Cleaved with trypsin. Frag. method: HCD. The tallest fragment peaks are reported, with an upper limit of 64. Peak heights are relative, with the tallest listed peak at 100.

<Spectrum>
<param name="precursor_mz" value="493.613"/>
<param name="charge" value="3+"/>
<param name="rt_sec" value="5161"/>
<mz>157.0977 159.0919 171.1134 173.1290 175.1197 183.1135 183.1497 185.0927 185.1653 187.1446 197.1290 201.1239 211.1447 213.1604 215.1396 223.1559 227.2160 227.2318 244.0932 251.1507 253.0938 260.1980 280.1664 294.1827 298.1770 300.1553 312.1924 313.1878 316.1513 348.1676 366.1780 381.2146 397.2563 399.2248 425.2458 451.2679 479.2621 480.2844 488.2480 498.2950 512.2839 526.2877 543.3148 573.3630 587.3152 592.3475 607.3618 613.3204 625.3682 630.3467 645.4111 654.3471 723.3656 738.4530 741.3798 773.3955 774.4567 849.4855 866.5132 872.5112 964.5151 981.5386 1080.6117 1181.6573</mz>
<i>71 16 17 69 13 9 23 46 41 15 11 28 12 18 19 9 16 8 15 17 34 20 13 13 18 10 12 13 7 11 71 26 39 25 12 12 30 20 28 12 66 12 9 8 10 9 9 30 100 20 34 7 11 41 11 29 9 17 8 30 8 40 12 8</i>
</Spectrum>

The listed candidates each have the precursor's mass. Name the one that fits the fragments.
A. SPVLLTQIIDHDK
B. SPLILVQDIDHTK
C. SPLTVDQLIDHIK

Answer: C
Count the b and y ions that match: 2 for A, 5 for B and 16 for C.

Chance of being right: 0.98
Peaks accounted for: y5 (625.3682); int. IDH (366.1780); a2 (157.0977); int. TV-CO (173.1290); y4 (512.2839); b2 (185.0927); y6 (738.4530); y8 (981.5386); y3 (397.2563); int. DH (253.0938); int. LIDH (479.2621); b6 (613.3204); int. TV (201.1239); b4-H2O (381.2146); b4 (399.2248); int. PL-CO (183.1497); y2 (260.1980); b5-H2O (480.2844); int. LT (215.1396); b3 (298.1770); y7-NH3 (849.4855); int. HI (251.1507); int. DQ (244.0932); int. LT-CO (187.1446); y5++ (313.1878); b3-H2O (280.1664); int. PLT-H2O (294.1827); b5 (498.2950); int. PLTVD (526.2877); y7-NH3++ (425.2458); int. PL (211.1447); int. PLT (312.1924); y9 (1080.6117); int. LT-H2O (197.1290); b7-H2O (723.3656); b7 (741.3798); y5-H2O (607.3618); int. HI-CO (223.1559); int. TV-H2O (183.1135); y7 (866.5132); y8-NH3 (964.5151); y10 (1181.6573); int. TVD (316.1513); int. PLTVDQ (654.3471)